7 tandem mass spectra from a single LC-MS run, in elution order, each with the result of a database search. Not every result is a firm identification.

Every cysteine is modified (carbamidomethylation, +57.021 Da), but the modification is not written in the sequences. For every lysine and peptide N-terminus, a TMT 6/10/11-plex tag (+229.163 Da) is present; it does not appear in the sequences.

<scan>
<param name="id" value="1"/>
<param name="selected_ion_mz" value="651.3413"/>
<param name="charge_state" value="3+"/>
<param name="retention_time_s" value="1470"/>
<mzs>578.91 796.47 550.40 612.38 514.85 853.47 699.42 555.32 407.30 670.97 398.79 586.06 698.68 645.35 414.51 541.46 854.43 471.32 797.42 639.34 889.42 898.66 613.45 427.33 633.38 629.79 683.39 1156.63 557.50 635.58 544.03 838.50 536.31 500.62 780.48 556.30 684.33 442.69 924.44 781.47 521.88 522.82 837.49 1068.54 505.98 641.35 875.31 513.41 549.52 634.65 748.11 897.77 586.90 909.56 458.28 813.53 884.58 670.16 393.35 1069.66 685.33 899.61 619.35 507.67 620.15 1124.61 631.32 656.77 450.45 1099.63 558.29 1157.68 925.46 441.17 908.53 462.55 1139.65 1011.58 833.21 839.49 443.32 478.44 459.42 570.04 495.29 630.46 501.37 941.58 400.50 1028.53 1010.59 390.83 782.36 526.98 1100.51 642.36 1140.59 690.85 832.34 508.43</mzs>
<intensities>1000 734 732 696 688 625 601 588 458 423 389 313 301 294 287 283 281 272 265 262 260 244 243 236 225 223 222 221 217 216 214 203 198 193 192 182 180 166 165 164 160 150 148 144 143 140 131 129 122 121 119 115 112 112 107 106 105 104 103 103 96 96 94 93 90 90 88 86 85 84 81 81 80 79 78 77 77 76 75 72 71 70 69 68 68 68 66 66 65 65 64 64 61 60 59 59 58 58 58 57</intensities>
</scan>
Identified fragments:
y(4) 458.28
y(5) +P 555.32
y(6) +G 612.38
y(7) +A 683.39
y(8) +P(ox) 796.47
y(8)++ 398.79
y(9) +G 853.47
y(9)++ 427.33
y(11) +SA 1011.58
y(12) +G 1068.54
y(13) +A 1139.65
b(2) +RG 443.32
b(6) 813.53
b(6)++ 407.30
b(7) +A 884.58
b(8) +G 941.58
b(8)++ 471.32
b(9) +S 1028.53
b(9)++ 514.85
b(10) +A 1099.63
b(10)++ 550.40
b(11) +G 1156.63
b(11)++ 578.91
b(12)++ +P(ox) 635.58
b(13)++ +A 670.97
b(14)++ +G 699.42
b(15)++ +P 748.11
b(17)++ +P(ox)G 833.21
b(18)++ +L 889.42
y(4)-NH3 441.17
b(9)-H2O 1010.59
y(10) or b(8)-NH3 924.44
y(5) 13C 556.30
y(6) 13C 613.45
y(8) 13C 797.42
y(9) 13C 854.43
y(12) 13C 1069.66
b(10) 13C 1100.51
y(13) 13C 1140.59
b(11) 13C 1157.68
Top hit: RGSPGEAGSAGP(ox)AGPP(ox)GLR (prob. 75%)

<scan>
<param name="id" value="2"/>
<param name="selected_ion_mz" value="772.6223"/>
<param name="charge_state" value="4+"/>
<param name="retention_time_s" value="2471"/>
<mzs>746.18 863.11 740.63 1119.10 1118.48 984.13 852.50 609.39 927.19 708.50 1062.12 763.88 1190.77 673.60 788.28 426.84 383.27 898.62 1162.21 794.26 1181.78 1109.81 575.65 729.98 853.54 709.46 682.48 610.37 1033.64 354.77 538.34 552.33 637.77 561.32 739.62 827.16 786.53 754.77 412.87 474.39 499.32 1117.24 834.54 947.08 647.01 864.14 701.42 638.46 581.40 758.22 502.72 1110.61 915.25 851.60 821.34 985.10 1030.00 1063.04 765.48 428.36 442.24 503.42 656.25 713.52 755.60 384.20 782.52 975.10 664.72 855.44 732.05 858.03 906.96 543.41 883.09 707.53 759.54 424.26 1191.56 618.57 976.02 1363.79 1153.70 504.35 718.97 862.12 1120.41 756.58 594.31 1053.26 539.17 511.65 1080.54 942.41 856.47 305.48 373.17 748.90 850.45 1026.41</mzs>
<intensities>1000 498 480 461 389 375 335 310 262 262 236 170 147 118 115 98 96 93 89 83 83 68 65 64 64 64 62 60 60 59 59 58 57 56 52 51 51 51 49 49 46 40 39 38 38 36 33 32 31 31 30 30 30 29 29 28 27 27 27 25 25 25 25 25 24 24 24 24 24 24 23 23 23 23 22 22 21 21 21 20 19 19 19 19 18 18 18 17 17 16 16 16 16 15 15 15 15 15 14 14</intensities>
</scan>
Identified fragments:
y(4) 442.24
y(5) +G 499.32
y(7) +SD 701.42
y(9) +PG 855.44
y(18)++ 863.11
y(19)++ +A 898.62
y(20)++ +G 927.19
y(21)++ +N 984.13
y(22)++ +V 1033.64
y(23)++ +G 1062.12
y(24)++ +P(ox) 1118.48
y(24)+++ 746.18
y(25)++ +S 1162.21
y(26)++ +G 1190.77
y(26)+++ 794.26
b(4) 538.34
b(5) +A 609.39
b(6) +V 708.50
b(7) +G 765.48
b(7)++ 383.27
b(8) +S 852.50
b(8)++ 426.84
b(23)++ 1117.24
y(4)-H2O 424.26
y(26)-H2O++ 1181.78
y(26)-H2O+++ 788.28
b(8)-H2O 834.54
b(4) 13C 539.17
b(5) 13C 610.37
b(6) 13C 709.46
b(8) 13C 853.54
y(9) 13C 856.47
Top hit: GPPGAVGSP(ox)GVNGAP(ox)GEAGRDGNPGSDGPP(ox)GR (prob. 70%)

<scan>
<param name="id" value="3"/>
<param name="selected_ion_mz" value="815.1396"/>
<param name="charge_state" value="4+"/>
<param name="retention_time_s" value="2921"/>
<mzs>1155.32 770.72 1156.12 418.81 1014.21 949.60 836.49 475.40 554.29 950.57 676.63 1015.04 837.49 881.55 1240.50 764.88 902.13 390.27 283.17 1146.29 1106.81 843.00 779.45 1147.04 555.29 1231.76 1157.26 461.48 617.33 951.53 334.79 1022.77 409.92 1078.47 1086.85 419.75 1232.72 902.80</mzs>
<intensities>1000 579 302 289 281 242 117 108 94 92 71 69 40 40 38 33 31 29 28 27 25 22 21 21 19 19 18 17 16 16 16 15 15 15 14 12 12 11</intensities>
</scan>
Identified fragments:
y(17)++ 843.00
y(21)++ 1014.21
y(21)+++ 676.63
y(23)++ +GQ 1106.81
y(24)++ +P 1155.32
y(24)+++ 770.72
y(26)++ +GL 1240.50
y(28)+++ +PQ 902.13
b(4) 554.29
b(6) +PQ 779.45
b(6)++ 390.27
b(7) +G 836.49
b(7)++ 418.81
b(8) +L 949.60
b(8)++ 475.40
b(4) 13C 555.29
b(7) 13C 837.49
b(8) 13C 950.57
Top hit: GPP(ox)GPQGLPGQP(ox)GTAGEPGRDGNP(ox)GSDGQP(ox)GR (prob. 20%); alternatively GPP(ox)GPQGLPGQP(ox)GTAGEP(ox)GRDGNP(ox)GSDGQPGR (prob. 5%); alternatively GPP(ox)GPQGLPGQP(ox)GTAGEP(ox)GRDGNPGSDGQP(ox)GR (prob. 5%)

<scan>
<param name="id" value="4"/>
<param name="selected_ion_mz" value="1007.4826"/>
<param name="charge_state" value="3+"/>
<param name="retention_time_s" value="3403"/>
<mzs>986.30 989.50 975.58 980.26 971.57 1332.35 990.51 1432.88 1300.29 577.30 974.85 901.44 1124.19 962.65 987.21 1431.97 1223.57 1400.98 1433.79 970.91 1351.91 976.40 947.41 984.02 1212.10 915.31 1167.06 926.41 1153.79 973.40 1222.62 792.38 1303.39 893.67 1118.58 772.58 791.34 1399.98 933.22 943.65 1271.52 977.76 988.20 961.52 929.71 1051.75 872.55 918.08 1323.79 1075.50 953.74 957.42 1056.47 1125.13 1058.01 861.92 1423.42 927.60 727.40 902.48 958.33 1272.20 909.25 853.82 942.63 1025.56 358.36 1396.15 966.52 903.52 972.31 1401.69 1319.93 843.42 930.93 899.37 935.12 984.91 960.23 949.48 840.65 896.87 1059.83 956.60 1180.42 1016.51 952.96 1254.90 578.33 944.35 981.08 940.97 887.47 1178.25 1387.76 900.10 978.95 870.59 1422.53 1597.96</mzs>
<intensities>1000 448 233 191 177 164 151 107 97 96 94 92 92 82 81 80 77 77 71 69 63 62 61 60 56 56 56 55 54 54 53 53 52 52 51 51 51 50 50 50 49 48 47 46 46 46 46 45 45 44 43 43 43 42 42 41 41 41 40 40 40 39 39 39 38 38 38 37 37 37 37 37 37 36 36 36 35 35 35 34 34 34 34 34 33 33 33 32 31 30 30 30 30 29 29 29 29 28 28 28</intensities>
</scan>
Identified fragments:
y(9) 843.42
y(10) +L 956.60
y(13) +PP(ox)G 1223.57
y(17)++ 791.34
y(29)++ 1332.35
b(8) 887.47
b(9) +E 1016.51
Top hit: QGPSGSSGERGPP(ox)GPM(ox)GPP(ox)GLAGPP(ox)GESGR (prob. 25%); alternatively QGPSGSSGERGPP(ox)GP(ox)MGPP(ox)GLAGPP(ox)GESGR (prob. 5%)

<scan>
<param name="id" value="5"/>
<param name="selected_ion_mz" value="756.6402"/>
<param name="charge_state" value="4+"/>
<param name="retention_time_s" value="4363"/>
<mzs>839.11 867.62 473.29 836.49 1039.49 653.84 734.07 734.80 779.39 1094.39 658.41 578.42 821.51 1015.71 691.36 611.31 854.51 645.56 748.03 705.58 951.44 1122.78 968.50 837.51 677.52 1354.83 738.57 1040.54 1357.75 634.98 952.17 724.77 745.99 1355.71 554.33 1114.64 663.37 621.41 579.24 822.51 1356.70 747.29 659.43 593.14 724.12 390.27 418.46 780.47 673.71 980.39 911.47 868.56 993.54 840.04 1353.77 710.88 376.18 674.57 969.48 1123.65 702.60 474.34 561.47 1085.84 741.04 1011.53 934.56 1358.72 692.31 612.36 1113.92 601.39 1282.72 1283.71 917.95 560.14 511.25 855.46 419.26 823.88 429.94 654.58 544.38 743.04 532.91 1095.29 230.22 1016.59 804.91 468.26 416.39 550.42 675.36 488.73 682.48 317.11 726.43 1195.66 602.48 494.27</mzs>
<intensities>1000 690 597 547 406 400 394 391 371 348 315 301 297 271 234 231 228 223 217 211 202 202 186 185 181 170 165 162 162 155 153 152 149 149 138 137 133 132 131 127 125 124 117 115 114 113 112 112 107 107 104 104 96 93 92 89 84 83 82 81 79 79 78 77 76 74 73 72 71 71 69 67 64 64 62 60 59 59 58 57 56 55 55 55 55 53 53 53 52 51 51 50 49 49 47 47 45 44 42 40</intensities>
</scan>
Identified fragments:
y(5) 554.33
y(6) +G 611.31
y(7) +A 682.48
y(8) +P 779.39
y(8)++ 390.27
y(9) +G 836.49
y(15)++ 673.71
b(9) 1114.64
b(14)++ 734.80
b(16)++ +PI 839.11
b(17)++ +G 867.62
b(19)++ +PA 952.17
b(20)++ +G 980.39
b(22)++ +AR 1094.39
b(23)++ +G 1122.78
a(1) 317.11
y(6) 13C 612.36
y(8) 13C 780.47
y(9) 13C 837.51
Top hit: N(deam)GDRGETGPAGPAGPIGPAGARGPAGPQGPR at M+1 (prob. 80%); alternatively NGDRGETGPAGPAGPIGPAGARGPAGPQ(deam)GPR at M+1 (prob. 5%)

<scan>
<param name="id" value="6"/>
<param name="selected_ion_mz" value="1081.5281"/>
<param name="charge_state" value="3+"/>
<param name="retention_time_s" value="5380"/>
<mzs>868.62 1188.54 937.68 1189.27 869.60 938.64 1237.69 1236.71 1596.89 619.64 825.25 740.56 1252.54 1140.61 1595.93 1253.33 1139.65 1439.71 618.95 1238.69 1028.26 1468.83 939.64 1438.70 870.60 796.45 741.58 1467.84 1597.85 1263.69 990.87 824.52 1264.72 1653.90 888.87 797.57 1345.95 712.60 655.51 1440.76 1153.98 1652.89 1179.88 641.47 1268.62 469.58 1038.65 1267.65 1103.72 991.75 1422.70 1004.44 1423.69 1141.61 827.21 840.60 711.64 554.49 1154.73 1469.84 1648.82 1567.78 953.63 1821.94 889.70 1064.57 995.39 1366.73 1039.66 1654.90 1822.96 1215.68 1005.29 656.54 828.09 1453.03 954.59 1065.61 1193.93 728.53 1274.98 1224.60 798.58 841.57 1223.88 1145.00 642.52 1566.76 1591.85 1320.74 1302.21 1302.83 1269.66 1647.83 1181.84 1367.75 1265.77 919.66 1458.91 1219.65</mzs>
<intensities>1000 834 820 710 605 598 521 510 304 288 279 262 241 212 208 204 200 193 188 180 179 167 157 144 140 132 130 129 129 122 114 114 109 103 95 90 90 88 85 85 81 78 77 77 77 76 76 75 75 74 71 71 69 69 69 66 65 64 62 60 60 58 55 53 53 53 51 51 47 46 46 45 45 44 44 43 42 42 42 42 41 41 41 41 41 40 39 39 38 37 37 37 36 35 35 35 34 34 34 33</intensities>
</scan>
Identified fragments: nothing assigned
Top hit: not identified

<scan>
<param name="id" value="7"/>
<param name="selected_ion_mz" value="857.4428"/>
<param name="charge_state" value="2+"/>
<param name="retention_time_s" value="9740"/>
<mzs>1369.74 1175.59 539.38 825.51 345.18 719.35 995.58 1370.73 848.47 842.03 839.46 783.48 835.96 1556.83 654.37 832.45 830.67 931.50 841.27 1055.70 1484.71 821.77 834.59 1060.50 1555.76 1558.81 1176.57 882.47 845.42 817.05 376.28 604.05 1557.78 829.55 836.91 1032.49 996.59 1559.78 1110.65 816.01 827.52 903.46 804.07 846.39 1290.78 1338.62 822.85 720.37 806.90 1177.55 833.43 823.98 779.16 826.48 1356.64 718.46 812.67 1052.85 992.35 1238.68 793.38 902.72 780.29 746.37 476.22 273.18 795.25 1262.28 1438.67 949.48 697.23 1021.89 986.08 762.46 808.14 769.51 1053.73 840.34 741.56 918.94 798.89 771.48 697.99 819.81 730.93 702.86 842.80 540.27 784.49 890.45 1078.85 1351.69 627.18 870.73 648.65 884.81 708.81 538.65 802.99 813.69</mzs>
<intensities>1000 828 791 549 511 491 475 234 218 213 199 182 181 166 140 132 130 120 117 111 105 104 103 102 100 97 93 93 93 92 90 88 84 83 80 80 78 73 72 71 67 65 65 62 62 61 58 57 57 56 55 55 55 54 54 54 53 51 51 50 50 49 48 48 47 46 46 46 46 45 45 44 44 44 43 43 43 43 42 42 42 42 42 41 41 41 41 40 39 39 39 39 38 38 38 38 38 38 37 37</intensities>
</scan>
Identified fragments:
y(1) +K 376.28
y(2) +Y 539.38
y(3) +D 654.37
y(4) +E 783.48
y(5) +V 882.47
y(6) +L 995.58
y(7) +D 1110.65
y(8) +Q 1238.68
y(9) +M 1369.74
b(1) +N(deam) 345.18
b(2) +M 476.22
b(4) +QD 719.35
b(5) +L 832.45
b(6) +V 931.50
b(7) +E 1060.50
b(8) +D 1175.59
b(9) +Y 1338.62
y(9)-H2O 1351.69
a(6) 903.46
precursor-H2O++ 848.47
y(2) 13C 540.27
b(4) 13C 720.37
y(4) 13C 784.49
b(5) 13C 833.43
y(6) 13C 996.59
b(8) 13C 1176.57
y(9) 13C 1370.73
Top hit: N(deam)MQDLVEDYK (prob. 99%)
Calculated monoisotopic mass: 1712.8697 Da
Explained intensity: 54%
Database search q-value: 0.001
Residues the ladder does not order: none

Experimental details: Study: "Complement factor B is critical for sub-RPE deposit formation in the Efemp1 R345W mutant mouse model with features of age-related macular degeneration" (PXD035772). This sample is of Mus musculus origin. The proteins had been digested by trypsin. MS2 spectra: CID, acquired on Orbitrap Fusion Lumos. The fragment scans are low resolution (about ±0.5 m/z).